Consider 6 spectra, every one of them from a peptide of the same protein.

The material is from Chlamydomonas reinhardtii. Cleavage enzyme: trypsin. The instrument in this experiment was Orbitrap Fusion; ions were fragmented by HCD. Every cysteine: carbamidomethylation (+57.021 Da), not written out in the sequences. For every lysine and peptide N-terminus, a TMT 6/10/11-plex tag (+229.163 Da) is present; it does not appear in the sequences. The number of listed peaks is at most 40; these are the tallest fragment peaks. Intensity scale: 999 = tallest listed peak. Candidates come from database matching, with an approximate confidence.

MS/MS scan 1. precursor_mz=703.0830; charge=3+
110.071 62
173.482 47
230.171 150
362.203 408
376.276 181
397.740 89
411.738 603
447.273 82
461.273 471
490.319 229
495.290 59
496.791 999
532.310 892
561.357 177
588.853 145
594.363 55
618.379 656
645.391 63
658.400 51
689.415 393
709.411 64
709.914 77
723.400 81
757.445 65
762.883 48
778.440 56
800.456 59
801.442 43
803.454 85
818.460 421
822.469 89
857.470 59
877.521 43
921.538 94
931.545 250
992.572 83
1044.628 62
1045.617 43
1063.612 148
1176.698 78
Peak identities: immonium H 110.071; whole tag 230.171; b5²⁺ 362.203; y1 376.276; b6²⁺ 411.738; b7²⁺ 461.273; y2 490.319; b3 495.290; b8²⁺ 496.791; b9²⁺ 532.310; y3 561.357; b10²⁺ 588.853; b4 594.363; y4 618.379; b11²⁺ 645.391; y5 689.415; b12²⁺ 709.914; b5 723.400; y13²⁺ 757.445; y6-H2O 800.456; y6 818.460; b6 822.469; b7 921.538; y7 931.545; b8 992.572; y8 1044.628; b9 1063.612; b10 1176.698
Candidate: AGHVEVVAALLEAGANK (prob. 99%)

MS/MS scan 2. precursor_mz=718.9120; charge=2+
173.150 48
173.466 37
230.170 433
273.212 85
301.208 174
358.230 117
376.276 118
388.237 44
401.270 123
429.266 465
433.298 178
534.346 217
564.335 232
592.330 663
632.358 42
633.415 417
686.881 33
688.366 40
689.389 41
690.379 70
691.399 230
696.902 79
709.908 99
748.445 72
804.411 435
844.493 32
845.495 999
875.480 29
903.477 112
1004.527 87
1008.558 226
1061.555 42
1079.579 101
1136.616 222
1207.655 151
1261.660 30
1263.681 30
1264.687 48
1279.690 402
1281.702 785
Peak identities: whole tag 230.170; a1 273.212; b1 301.208; b2 358.230; y1 376.276; a3 401.270; b3 429.266; y2 433.298; y3 534.346; a4 564.335; b4 592.330; y4 633.415; b5 689.389; parent-H2O²⁺ 709.908; y5 748.445; b6 804.411; y6 845.495; a7 875.480; b7 903.477; b8 1004.527; y7 1008.558; b9 1061.555; y9 1136.616
Candidate: AGAYPDVTGK (prob. 99%)

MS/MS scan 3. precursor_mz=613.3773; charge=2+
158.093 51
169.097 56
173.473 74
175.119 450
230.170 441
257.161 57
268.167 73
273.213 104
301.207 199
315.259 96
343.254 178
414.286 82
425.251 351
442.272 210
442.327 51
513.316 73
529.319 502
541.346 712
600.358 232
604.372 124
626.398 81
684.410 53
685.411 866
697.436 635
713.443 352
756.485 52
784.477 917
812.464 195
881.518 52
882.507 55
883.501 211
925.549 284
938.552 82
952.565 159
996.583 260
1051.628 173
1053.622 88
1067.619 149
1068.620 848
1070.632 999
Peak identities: y1-NH3 158.093; internal AP 169.097; y1 175.119; whole tag 230.170; y5²⁺ 257.161; internal PAV 268.167; a1 273.213; b1 301.207; b2 414.286; y4-NH3 425.251; y4 442.272; y5 513.316; b3 529.319; b4 600.358; parent-H2O²⁺ 604.372; y6 626.398; y7 697.436; b5 713.443; a6 756.485; b6 784.477; y8 812.464; y9 925.549; b8 952.565; b9 1051.628
Candidate: ALDALAPAVR (prob. 99%)

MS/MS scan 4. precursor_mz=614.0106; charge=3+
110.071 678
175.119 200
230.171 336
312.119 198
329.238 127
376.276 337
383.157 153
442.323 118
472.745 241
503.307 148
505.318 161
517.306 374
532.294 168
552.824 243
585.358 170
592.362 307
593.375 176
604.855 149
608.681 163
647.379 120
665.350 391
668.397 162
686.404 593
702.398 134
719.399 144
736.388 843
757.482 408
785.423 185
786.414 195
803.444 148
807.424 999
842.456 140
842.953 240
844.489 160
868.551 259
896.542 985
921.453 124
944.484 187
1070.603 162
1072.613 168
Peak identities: immonium H 110.071; whole tag 230.171; y1 376.276; y6²⁺ 472.745; y2 505.318; b8²⁺ 517.306; b9²⁺ 552.824; b4 585.358; y3 665.350; b5-H2O 668.397; b5 686.404; y4 736.388; y5 807.424; a7 868.551; b7 896.542; y6 944.484
Candidate: QGGITPLHAACEK (prob. 99%)

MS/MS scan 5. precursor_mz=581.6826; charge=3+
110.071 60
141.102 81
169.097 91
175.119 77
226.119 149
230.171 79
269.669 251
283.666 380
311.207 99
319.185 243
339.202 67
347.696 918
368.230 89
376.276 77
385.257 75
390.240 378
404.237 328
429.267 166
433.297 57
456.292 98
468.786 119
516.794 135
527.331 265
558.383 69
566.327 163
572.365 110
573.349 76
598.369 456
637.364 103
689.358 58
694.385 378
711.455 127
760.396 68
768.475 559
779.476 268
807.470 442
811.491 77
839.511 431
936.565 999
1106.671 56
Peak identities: immonium H 110.071; internal PA-CO 141.102; internal PA 169.097; y1 175.119; internal PAG 226.119; whole tag 230.171; b3²⁺ 283.666; b4²⁺ 319.185; internal AGLP 339.202; b5²⁺ 347.696; y3-NH3 368.230; y3 385.257; b6²⁺ 404.237; b2 429.267; y4 456.292; y10²⁺ 468.786; b9²⁺ 516.794; y5 527.331; b3 566.327; y6 598.369; b4 637.364; b5 694.385; y7 711.455; y8 768.475; a6 779.476; b6 807.470; y9 839.511; y10 936.565; y12 1106.671
Candidate: QAHAGLPAGLAAAPLR (prob. 99%)

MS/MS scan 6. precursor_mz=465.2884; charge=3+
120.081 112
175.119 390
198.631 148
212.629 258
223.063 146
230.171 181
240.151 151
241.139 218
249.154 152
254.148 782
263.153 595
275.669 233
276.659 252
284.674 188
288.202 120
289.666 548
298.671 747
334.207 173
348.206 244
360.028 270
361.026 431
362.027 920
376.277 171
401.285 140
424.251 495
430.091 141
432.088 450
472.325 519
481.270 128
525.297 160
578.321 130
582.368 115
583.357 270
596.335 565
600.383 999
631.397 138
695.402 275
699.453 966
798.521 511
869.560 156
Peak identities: y1 175.119; b2²⁺ 212.629; whole tag 230.171; b3-H2O²⁺ 254.148; b3²⁺ 263.153; y2 288.202; b4-H2O²⁺ 289.666; b4²⁺ 298.671; b5²⁺ 348.206; y3 401.285; b2 424.251; y4 472.325; b3 525.297; b4-H2O 578.321; y5-NH3 583.357; b4 596.335; y5 600.383; b5 695.402; y6 699.453; y7 798.521; y8 869.560
Candidate: GHTAVVQALLR (prob. 99%)

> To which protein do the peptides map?
Uncharacterized protein (CHLRE_11g482001v5, A0A2K3D8S7).

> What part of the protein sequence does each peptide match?
ALDALAPAVR (289-298), QAHAGLPAGLAAAPLR (299-314), AGAYPDVTGK (735-744), GHTAVVQALLR (790-800), QGGITPLHAACEK (810-822), AGHVEVVAALLEAGANK (962-978).

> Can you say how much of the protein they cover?
The coverage comes to 77 of 1101 residues, or 7%.